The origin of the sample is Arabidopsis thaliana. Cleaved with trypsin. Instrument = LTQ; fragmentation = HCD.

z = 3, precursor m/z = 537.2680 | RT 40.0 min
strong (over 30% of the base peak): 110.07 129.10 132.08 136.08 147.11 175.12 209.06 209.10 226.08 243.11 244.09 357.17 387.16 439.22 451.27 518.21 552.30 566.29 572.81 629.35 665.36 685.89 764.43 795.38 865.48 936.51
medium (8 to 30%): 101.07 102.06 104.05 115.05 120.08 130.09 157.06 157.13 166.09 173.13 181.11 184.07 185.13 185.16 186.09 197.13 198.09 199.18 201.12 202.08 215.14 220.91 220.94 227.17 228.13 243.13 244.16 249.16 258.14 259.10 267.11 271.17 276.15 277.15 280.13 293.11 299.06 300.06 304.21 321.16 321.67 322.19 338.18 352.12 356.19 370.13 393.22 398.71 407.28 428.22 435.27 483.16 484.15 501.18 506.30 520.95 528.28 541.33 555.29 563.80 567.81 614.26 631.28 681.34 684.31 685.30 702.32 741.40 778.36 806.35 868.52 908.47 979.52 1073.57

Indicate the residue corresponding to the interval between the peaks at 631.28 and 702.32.
The gap amounts to 71.04; the matching residue is alanine (A) at residue mass 71.04.

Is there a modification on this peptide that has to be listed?
Nope.

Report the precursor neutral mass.
1608.782 Da, calculated as (m/z − 1.00728) × 3.

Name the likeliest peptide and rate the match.
SNGQMLAINEIYEK
Estimated probability: 99%
Lower-ranked matches: n/a

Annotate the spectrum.
| m/z | ion |
|---|---|
| 147.11 | y1 |
| 276.15 | y2 |
| 439.22 | y3 |
| 552.30 | y4 |
| 681.34 | y5 |
| 795.38 | y6 |
| 908.47 | y7 |
| 202.08 | b2 |
| 259.10 | b3 |
| 387.16 | b4 |
| 518.21 | b5 |
| 631.28 | b6 |
| 702.32 | b7 |
| 129.10 | y1-H2O |
| 130.09 | y1-NH3 |
| 258.14 | y2-H2O |
| 778.36 | y6-NH3 |
| 184.07 | b2-H2O |
| 370.13 | b4-NH3 |
| 501.18 | b5-NH3 |
| 614.26 | b6-NH3 |
| 684.31 | b7-H2O |
| 685.30 | b7-NH3 |
| 357.17 | internal-INE |
| 428.22 | internal-AINE |
| 101.07 | imm(Q) |
| 102.06 | imm(E) |
| 104.05 | imm(M) |
| 136.08 | imm(Y) |